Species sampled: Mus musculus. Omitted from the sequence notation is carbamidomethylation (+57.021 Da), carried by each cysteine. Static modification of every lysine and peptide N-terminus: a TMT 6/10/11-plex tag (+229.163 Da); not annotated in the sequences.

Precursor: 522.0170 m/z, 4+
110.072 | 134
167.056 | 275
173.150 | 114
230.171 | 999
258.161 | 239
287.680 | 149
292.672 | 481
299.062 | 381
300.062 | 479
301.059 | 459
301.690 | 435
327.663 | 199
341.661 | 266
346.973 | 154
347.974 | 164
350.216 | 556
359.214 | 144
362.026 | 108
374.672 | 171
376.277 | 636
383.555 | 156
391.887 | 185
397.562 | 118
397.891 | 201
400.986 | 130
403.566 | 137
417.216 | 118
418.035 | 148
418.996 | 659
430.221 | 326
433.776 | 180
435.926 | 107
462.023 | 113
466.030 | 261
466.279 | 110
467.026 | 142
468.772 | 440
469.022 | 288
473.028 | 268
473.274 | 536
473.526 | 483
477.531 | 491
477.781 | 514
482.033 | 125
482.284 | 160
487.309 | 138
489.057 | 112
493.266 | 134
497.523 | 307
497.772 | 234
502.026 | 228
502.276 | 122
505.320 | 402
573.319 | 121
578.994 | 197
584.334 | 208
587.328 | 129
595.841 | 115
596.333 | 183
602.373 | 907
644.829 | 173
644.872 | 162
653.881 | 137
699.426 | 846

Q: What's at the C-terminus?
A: It is lysine (K).

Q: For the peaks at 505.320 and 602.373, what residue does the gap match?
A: Measured gap 97.053 versus residue mass 97.053: a match to proline (P).

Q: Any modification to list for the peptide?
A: Yes. Mods: phosphorylation on S3 and phosphorylation on T9.

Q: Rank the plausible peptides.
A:
- ERS[Phospho]PGGRRT[Phospho]PPEK 99%

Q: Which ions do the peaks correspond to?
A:
- 230.171: tag ion
- 602.373: y3+
- 699.426: y4+
- 376.277: y1+
- 350.216: y4++
- 292.672: b3-H3PO4++
- 301.690: y3++
- 505.320: y2+
- 497.523: prec-H3PO4++++
- 341.661: b3++
- 258.161: b2++
- 497.772: prec-H3PO4++++ isotope
- 584.334: b3-H3PO4+
- 644.829: b9-H3PO4++
- 359.214: b1+
- 487.309: y2-H2O+

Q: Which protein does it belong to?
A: Torsin-1A-interacting protein 1 (Tor1aip1, Q921T2), residues 77 to 89.

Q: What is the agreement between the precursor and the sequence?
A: Theory gives m/z 522.0157; the error is then +2.6 ppm.